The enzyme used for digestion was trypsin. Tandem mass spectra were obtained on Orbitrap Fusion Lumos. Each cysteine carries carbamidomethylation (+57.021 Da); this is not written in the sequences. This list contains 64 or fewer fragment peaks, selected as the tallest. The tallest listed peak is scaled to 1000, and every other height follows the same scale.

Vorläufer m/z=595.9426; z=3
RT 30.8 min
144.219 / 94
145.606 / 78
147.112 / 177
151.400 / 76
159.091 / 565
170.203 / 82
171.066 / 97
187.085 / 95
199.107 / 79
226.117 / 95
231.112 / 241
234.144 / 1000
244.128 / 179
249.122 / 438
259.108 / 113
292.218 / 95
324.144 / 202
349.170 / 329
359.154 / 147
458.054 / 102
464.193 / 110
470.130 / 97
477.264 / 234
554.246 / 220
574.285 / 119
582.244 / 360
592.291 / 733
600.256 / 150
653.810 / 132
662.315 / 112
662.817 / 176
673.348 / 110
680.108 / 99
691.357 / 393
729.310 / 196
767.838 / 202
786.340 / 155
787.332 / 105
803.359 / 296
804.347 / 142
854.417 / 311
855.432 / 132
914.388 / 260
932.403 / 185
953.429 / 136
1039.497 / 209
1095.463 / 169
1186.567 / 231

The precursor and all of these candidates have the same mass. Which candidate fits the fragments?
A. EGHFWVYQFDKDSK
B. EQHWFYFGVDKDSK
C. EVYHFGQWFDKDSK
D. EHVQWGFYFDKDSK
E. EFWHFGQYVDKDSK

Answer: E
The b and y ion matches total 5 for A, 7 for B, 5 for C, 5 for D and 14 for E.

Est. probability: 99%
Annotation: y1 147.112 | immonium W 159.091 | y2 234.144 | int. DK 244.128 | a2 249.122 | b2-H2O 259.108 | int. WH 324.144 | y3 349.170 | int. DKD 359.154 | y4 477.264 | y5-H2O 574.285 | b4-H2O 582.244 | y5 592.291 | b4 600.256 | y11-NH3++ 653.810 | y11++ 662.315 | y11++ isotope 662.817 | y6-H2O 673.348 | y6 691.357 | b5-H2O 729.310 | b12-H2O++ 767.838 | b6-H2O 786.340 | b6 804.347 | y7 854.417 | b7-H2O 914.388 | b7 932.403 | y9 1039.497 | b8 1095.463 | y10 1186.567